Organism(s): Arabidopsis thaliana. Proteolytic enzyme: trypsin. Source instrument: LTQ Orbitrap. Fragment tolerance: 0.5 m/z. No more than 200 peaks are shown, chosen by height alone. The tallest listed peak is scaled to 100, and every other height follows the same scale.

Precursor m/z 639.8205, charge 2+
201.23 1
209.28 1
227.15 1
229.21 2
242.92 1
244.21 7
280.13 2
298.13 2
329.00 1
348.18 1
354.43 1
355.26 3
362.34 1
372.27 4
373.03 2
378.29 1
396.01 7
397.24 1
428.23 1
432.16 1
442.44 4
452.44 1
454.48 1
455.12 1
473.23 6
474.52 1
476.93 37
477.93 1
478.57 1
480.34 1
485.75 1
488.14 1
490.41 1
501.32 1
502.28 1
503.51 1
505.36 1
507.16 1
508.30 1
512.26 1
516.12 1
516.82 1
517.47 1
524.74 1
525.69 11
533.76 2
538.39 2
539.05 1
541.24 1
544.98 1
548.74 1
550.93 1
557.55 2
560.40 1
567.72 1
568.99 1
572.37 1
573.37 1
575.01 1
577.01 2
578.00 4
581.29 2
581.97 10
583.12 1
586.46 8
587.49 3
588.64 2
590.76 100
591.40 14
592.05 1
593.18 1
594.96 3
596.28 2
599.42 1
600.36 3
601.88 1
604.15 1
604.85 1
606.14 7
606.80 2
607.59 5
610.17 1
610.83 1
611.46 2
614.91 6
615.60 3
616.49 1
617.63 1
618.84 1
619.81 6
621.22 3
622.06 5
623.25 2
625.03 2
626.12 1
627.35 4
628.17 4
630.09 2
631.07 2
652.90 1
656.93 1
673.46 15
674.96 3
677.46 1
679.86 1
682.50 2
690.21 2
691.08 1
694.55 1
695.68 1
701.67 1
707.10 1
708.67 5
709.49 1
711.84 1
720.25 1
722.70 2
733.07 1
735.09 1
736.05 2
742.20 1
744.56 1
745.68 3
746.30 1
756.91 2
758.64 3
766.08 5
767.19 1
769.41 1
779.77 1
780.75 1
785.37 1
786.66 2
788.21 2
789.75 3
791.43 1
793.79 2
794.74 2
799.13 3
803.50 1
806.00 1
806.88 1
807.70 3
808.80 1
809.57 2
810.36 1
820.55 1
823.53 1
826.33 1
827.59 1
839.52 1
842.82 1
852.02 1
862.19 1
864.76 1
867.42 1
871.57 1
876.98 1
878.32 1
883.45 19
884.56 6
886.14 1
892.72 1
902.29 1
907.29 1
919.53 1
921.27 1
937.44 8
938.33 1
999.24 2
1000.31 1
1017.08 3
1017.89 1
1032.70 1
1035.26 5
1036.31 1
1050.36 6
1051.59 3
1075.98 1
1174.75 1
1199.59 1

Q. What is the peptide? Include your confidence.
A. DLS[Phospho]PISITQPK
ID confidence: firm, 99%

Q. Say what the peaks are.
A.
244.21,y2
372.27,y3
473.23,y4
586.46,y5
673.46,y6
883.45,y8
1050.36,y9
525.69,y9^2+
581.97,y10^2+
229.21,b2
396.01,b3
606.14,b5
1035.26,b9
476.93,y9-H3PO4^2+
298.13,b3-H3PO4
937.44,b9-H3PO4
590.76,prec-H3PO4^2+
587.49,y5 isotope
884.56,y8 isotope
938.33,b9-H3PO4 isotope
1036.31,b9 isotope

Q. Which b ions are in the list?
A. b2, b3, b5 and b9.

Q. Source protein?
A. Phospholipid-transporting ATPase 2 (ALA2, P98205), residues 1048 to 1058; the same sequence is also encoded elsewhere (other genes: 2).

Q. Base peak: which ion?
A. m/z 590.76: prec-H3PO4^2+, the whole peptide after loss of phosphoric acid.

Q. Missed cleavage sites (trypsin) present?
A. It has none.